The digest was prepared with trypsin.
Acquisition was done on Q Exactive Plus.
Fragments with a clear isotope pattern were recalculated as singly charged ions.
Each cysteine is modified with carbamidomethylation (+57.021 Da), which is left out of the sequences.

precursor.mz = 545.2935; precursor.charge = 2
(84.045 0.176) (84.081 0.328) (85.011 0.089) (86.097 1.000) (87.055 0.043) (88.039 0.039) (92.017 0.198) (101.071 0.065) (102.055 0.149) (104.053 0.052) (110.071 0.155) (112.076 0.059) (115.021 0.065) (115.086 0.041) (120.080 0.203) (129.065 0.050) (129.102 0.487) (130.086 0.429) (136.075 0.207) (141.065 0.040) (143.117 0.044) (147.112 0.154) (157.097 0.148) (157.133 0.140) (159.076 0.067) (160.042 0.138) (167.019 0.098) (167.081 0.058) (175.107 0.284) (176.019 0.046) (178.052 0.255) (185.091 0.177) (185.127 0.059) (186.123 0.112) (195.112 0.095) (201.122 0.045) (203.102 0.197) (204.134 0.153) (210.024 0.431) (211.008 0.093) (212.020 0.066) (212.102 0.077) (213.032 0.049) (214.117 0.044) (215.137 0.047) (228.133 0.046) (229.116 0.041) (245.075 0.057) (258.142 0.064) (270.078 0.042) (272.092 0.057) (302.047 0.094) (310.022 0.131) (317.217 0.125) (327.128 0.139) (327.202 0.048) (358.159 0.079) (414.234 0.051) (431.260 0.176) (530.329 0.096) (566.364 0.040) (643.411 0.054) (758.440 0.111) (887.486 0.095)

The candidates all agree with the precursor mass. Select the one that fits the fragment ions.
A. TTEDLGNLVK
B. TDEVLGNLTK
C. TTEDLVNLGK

Option: C; peptide: TTEDLVNLGK. How many b and y ions does each candidate match? 6 for A, 1 for B and 9 for C.

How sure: very strong
Ion assignments: imm. E-H2O (84.05), imm. K-NH3 (84.08), imm. L/I (86.10), imm. N (87.06), imm. D (88.04), imm. E (102.06), y1-H2O (129.10), y1-NH3 (130.09), y1 (147.11), a2 (175.11), b2-H2O (185.09), y2-H2O (186.12), b2 (203.10), y2 (204.13), y3 (317.22), internal-LVN (327.20), internal-EDL (358.16), y4-NH3 (414.23), y4 (431.26), y5 (530.33), y6 (643.41), y7 (758.44), y8 (887.49)